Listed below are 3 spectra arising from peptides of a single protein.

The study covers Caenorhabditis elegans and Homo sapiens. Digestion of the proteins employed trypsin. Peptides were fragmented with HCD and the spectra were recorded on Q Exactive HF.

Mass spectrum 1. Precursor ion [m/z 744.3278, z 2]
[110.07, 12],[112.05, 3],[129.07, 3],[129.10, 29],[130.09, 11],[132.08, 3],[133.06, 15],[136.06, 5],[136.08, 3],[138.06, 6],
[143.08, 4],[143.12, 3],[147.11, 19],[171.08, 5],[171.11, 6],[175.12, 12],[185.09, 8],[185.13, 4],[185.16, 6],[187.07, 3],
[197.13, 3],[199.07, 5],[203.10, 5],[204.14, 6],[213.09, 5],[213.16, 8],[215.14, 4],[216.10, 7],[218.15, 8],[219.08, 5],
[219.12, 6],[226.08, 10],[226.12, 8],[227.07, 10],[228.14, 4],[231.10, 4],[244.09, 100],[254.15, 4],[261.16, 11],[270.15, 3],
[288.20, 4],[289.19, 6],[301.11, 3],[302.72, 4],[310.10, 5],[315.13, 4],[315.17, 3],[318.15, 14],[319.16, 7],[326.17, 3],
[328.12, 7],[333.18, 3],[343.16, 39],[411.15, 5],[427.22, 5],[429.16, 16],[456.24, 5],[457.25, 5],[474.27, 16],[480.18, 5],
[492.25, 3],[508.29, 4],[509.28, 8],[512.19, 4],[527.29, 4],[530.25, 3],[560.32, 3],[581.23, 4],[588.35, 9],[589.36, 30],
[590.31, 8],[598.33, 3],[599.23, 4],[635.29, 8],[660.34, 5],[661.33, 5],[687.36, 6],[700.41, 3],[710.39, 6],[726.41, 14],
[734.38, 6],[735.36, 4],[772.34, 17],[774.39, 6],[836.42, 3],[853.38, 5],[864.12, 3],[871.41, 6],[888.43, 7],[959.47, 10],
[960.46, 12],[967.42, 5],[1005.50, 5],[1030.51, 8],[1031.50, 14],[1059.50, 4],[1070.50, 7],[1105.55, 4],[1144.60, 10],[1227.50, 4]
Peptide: (pyro)-QSETSTVHNMENK
Estimated confidence: near certain
Alternative assignments: none
Marked peaks:
- imm(H), 110.07
- y1-H2O, 129.10
- y1-NH3, 130.09
- y1, 147.11
- a2, 171.08
- b2, 199.07
- y2, 261.16
- b3-H2O, 310.10
- b3, 328.12
- b4-H2O, 411.15
- b4, 429.16
- y9^2+, 530.25
- b6-H2O, 599.23
- y5, 635.29
- y6, 772.34
- b8, 853.38
- y7, 871.41
- b9, 967.42
- y9, 1059.50
- b11, 1227.50

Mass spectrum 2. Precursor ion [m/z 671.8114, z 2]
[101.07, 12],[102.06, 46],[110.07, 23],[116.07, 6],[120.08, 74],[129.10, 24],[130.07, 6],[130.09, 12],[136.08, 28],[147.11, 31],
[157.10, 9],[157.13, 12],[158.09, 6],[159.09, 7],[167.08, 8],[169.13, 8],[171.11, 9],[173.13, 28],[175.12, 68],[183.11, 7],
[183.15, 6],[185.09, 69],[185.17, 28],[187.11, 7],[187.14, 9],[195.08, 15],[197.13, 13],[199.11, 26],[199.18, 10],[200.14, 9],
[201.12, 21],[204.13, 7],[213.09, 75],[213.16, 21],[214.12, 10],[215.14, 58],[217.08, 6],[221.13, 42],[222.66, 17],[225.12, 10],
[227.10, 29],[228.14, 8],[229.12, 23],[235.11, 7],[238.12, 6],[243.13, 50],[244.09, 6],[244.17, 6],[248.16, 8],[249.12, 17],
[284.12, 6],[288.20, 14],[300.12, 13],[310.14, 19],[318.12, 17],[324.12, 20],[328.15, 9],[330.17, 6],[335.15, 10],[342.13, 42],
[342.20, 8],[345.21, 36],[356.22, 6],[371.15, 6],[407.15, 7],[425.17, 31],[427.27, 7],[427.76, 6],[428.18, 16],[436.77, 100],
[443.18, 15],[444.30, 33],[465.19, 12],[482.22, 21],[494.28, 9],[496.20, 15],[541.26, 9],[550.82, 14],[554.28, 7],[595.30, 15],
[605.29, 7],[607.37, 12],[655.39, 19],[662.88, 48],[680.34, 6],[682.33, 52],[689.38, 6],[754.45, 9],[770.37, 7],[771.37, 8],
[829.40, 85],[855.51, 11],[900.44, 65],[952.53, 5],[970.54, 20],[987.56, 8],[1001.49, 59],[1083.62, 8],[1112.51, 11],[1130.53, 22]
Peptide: DPETAFSLFC(cam)R
Estimated confidence: near certain
Alternative assignments: none
Marked peaks:
- imm(E), 102.06
- imm(F), 120.08
- y1-NH3, 158.09
- y1, 175.12
- a2, 185.09
- b2-H2O, 195.08
- b2, 213.09
- internal PET-H2O, 310.14
- y2-NH3, 318.12
- b3-H2O, 324.12
- internal PET, 328.15
- y2, 335.15
- b3, 342.13
- b4-H2O, 425.17
- b4, 443.18
- y3-NH3, 465.19
- y3, 482.22
- b5-H2O, 496.20
- y4, 595.30
- y10-H2O^2+, 605.29
- y5, 682.33
- y6, 829.40
- y7, 900.44
- y8, 1001.49
- y9-H2O, 1112.51
- y9, 1130.53

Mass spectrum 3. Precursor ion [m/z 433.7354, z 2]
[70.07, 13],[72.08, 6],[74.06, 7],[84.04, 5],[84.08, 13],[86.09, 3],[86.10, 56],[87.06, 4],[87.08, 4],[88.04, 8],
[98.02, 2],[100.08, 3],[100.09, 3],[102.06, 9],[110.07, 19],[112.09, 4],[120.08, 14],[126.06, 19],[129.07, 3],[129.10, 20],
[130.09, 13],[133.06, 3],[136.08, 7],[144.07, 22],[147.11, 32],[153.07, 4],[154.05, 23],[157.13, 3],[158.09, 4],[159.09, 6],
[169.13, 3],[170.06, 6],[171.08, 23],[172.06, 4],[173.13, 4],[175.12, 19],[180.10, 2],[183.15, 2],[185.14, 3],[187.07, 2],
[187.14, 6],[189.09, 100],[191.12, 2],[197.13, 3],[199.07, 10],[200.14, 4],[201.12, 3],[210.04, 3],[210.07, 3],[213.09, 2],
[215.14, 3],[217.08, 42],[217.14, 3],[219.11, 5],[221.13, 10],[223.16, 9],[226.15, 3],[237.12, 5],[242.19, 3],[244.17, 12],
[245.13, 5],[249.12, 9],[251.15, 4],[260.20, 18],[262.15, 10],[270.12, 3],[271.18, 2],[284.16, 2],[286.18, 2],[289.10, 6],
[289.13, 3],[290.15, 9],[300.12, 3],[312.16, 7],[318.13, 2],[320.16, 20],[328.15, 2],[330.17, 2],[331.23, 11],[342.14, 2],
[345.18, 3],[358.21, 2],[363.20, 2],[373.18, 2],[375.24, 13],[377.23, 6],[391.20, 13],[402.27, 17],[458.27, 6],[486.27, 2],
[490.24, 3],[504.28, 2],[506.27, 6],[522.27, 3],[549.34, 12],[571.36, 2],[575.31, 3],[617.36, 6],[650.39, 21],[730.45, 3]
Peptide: SETFAALK
Estimated confidence: near certain
Alternative assignments: none
Marked peaks:
- imm(T), 74.06
- imm(E-H2O), 84.04
- imm(K-NH3), 84.08
- imm(L/I), 86.10
- imm(E), 102.06
- imm(F), 120.08
- y1-H2O, 129.10
- y1-NH3, 130.09
- y1, 147.11
- a2, 189.09
- b2-H2O, 199.07
- b2, 217.08
- y2-H2O, 242.19
- y2, 260.20
- internal FAA, 290.15
- b3-H2O, 300.12
- b3, 318.13
- internal TFA, 320.16
- y3, 331.23
- internal TFAA, 391.20
- y4, 402.27
- y5, 549.34
- y6, 650.39

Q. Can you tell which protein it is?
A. HMG box domain-containing protein (penr-1, O16487, Caenorhabditis elegans).

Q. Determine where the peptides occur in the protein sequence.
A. SETFAALK (20-27), QSETSTVHNMENK (90-102), DPETAFSLFCR (267-277).

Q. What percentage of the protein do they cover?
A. The coverage comes to 32 of 317 residues, or 10%.